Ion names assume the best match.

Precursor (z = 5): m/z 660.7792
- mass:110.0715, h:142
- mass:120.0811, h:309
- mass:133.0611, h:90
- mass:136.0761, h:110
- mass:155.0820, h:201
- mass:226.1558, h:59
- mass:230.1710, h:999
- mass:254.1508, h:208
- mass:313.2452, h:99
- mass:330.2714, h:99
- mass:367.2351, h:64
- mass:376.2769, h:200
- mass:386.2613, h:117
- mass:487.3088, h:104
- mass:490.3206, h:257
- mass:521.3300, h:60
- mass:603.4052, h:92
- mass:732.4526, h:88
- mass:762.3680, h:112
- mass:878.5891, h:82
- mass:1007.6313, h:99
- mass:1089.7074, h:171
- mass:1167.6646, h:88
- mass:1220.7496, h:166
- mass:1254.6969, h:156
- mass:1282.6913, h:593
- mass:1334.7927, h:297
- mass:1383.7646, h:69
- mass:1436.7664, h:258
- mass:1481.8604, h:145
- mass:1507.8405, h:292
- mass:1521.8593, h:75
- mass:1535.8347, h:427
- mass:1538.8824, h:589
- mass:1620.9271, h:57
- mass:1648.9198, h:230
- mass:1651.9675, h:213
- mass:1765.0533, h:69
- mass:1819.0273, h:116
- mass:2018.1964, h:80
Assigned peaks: whole tag at 230.17; b6 at 1282.69; y9 at 1538.88; b9 at 1535.83; F immonium at 120.08; y7 at 1334.79; a9 at 1507.84; b8 at 1436.77; y2 at 490.32; b10 at 1648.92; y10 at 1651.97; internal-PGV at 254.15; internal-PG at 155.08; y1 at 376.28; y5 at 1089.71; y6 at 1220.75; a6 at 1254.70; y8 at 1481.86; b12 at 1819.03; b4 at 762.37; Y immonium at 136.08; internal-EK(+229.16) at 487.31; internal-EK(+229.16)YK(+229.16) at 1007.63; y3 at 603.41; y4 at 732.45; internal-K(+229.16)YK(+229.16) at 878.59; y14 at 2018.20; y9-17 at 1521.86; y11 at 1765.05; internal-PGVL at 367.24; internal-K(+229.16)Y at 521.33; a10 at 1620.93
What it could be: {"DC(+57.02)EK(+229.16)YK(+229.16)PGVLLGFNMK(+229.16)ELNK(+229.16)": "99%"}
Modifications: carbamidomethylation on C2, a TMT 6/10/11-plex tag on K4, a TMT 6/10/11-plex tag on K6, a TMT 6/10/11-plex tag on K16 and a TMT 6/10/11-plex tag on K20
Calculated mass: 3298.8593 Da
Explained intensity: 90%
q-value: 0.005
Protein match: Activity-dependent neuroprotector homeobox protein (ADNP, Q9H2P0)
Position in protein: 814-833

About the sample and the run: The sample under study is from Homo sapiens. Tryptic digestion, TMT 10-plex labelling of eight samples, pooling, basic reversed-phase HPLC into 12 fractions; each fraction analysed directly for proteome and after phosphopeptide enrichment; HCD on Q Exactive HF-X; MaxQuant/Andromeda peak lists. The proteins were cleaved with trypsin. Mass spectrometer: Q Exactive HF-X. Fragments with a clear isotope pattern were recalculated as singly charged ions.